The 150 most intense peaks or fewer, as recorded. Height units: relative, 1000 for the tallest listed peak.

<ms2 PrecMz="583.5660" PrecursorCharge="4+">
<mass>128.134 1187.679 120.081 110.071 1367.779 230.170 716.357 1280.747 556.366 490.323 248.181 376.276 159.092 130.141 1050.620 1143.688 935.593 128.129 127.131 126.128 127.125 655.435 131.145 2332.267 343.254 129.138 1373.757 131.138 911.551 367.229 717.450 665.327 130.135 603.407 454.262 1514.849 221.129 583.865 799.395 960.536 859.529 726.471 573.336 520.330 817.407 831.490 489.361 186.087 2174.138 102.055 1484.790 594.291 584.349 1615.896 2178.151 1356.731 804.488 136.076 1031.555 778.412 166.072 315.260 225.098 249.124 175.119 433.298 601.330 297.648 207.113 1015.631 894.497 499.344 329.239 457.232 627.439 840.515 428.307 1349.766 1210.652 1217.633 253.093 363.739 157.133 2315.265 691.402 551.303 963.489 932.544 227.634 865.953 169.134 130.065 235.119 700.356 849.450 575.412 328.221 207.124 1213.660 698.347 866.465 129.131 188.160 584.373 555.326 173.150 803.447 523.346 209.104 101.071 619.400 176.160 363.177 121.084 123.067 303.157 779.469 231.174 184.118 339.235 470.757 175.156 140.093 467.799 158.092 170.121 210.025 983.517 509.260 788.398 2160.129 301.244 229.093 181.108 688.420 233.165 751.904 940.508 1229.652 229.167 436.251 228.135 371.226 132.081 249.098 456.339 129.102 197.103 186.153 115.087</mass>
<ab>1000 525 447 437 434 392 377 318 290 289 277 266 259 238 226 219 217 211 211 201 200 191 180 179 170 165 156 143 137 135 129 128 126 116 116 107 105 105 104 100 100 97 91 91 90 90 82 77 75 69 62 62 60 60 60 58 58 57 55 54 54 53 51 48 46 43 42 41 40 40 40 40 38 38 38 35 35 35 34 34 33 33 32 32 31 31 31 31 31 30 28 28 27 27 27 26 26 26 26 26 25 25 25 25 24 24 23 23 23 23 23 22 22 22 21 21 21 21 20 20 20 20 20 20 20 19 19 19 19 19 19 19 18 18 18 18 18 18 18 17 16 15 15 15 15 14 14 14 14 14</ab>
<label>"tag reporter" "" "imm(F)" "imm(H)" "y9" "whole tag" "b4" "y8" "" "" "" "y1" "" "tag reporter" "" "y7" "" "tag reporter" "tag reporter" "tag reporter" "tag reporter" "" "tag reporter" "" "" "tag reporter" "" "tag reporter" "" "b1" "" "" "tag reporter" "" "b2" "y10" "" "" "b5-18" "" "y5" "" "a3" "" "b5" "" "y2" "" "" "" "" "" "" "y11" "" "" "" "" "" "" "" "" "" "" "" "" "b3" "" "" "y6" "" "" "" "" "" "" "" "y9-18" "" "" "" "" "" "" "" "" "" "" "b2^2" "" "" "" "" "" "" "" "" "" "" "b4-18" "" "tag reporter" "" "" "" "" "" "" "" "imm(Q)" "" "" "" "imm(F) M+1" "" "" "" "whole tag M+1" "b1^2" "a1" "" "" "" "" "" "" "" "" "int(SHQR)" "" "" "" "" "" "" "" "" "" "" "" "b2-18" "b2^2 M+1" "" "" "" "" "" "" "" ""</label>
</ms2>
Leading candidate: (tmt)-HSFDTFSHQRPC(cam)LLK(tmt) (secure)
Elemental formula: C99[13C]8H165N27[15N]2O27S
Calculated mass: 2330.2360 Da
Matched intensity: 51%
Backbone bonds with an ion: 12 of 14
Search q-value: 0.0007
Species: Homo sapiens

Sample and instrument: The sample analysed here came from Homo sapiens. Sample details: material: esophageal biopsy; multiplexed: Barrett's esophagus, paired adjacent normal and non-Barrett's control biopsies. The proteins had been digested by trypsin. The experiment used Q Exactive HF-X as its mass spectrometer. Where isotope peaks gave a fragment's charge, it was converted to its singly charged m/z.